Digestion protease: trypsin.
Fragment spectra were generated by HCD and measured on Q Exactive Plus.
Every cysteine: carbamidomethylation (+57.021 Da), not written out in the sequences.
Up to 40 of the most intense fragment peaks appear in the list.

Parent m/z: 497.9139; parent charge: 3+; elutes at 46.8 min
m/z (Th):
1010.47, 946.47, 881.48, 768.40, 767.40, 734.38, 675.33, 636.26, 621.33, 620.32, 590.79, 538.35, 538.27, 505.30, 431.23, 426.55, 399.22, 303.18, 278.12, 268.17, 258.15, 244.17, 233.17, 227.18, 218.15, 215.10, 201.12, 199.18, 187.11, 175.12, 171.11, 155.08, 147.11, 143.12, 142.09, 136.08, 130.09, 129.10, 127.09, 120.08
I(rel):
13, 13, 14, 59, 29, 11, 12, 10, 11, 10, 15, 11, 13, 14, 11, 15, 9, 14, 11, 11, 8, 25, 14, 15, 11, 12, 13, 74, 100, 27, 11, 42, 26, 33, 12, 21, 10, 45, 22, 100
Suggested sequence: DVPGISFTHFM[+15.9949]PK
Confidence: 0.99
Chemical formula: C69H102N16O19S; Share of listed intensity explained: 45%; Observed mass: 1490.720 Da; Order not shown by the fragments: D1-V2, G4-I5, S6-T8, F10-M11
Labelled peaks:
m/z 147.11: y1 +K
m/z 244.17: y2 +P
m/z 538.27: y4 +FM[+15.9949]
m/z 675.33: y5 +H
m/z 1010.47: y8 +SFT
m/z 590.79: y10(2+) +GI
m/z 426.55: y11(3+) +P
m/z 215.10: b2 +DV
m/z 129.10: y1-H2O
m/z 130.09: y1-NH3
m/z 946.47: y8-CH4SO
m/z 187.11: a2
m/z 258.15: int. GIS
m/z 268.17: int. PGI
m/z 120.08: imm F